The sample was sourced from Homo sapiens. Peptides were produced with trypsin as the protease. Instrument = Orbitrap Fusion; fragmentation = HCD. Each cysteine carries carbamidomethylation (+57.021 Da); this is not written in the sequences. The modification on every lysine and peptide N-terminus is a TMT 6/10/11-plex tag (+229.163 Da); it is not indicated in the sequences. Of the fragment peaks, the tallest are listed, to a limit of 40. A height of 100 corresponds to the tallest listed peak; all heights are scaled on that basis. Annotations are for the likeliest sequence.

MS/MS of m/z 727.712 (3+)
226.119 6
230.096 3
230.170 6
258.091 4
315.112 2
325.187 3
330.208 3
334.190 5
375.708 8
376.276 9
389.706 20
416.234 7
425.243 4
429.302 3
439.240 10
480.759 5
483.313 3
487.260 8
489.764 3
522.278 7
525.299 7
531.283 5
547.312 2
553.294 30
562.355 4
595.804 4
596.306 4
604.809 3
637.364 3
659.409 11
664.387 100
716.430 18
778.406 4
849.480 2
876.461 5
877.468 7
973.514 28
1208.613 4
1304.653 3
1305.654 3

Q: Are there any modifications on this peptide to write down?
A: None to report.

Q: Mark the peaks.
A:
mz,ion
226.119,int. PQ
230.096,int. PC-CO
230.170,tag ion
258.091,int. PC
315.112,int. PCG
325.187,int. PQV
330.208,y3 2+
376.276,y1
389.706,b5 2+
416.234,b2
439.240,b6 2+
480.759,b7-H2O 2+
487.260,y6 2+
489.764,b7 2+
525.299,a3
531.283,b8-H2O 2+
553.294,b3
562.355,y2
595.804,b9-H2O 2+
596.306,b9-H2O 2+ isotope
604.809,b9 2+
659.409,y3
716.430,y4
778.406,b5
849.480,a6
876.461,y5
877.468,b6
973.514,y6
1208.613,b9
1304.653,y9
1305.654,b10

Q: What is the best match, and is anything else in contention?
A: GEHPQVTTEPCGPWK (prob. 99%)

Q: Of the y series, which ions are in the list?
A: y1, y2, y3, y4, y5, y6 and y9.